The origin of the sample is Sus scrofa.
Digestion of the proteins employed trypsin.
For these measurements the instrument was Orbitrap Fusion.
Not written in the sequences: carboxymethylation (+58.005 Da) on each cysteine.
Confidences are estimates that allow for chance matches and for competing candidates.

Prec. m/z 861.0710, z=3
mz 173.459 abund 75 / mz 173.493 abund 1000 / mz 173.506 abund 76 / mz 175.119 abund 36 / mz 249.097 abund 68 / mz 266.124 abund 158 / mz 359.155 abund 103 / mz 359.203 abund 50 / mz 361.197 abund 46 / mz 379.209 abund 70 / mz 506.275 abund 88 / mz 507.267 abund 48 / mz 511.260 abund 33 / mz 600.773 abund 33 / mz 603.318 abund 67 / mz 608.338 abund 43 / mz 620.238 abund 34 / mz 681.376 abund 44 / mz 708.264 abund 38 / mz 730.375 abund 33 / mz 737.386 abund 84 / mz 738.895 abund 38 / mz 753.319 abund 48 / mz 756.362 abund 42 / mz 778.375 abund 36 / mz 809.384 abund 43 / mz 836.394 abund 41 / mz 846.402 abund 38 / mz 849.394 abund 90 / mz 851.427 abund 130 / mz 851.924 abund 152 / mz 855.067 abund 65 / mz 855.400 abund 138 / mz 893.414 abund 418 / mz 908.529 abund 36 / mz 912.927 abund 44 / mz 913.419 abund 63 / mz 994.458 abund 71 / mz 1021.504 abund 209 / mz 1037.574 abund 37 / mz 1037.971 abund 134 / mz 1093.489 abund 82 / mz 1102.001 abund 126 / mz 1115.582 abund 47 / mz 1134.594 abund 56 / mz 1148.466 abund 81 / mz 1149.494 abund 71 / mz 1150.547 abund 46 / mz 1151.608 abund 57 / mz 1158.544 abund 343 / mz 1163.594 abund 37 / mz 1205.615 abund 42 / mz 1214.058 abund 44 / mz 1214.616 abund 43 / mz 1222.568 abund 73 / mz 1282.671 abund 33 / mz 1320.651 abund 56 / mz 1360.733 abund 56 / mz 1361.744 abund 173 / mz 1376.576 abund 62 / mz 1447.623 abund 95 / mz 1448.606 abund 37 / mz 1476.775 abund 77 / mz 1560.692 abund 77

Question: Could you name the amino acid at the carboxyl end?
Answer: That is arginine (R).

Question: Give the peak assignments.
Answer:
175.119  y1
249.097  b2-17
266.124  b2
361.197  b3-18
379.209  b3
506.275  y4
507.267  b4
511.260  y9^2
603.318  y11^2
836.394  y7
855.067  precursor-18^3
855.400  precursor-17^3
893.414  y8
912.927  y16^2
994.458  y17^2
1021.504  y9
1037.971  y18^2
1093.489  y19-17^2
1102.001  y19^2
1134.594  y10
1148.466  b9
1158.544  y20^2
1214.058  y21-17^2
1222.568  y21^2
1320.651  y12
1376.576  b11
1447.623  b12
1560.692  b13

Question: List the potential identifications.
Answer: HQIQSYTCEIDALKGTNDSLMR
Reliability: very high

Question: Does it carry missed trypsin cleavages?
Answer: 1 altogether: after K14.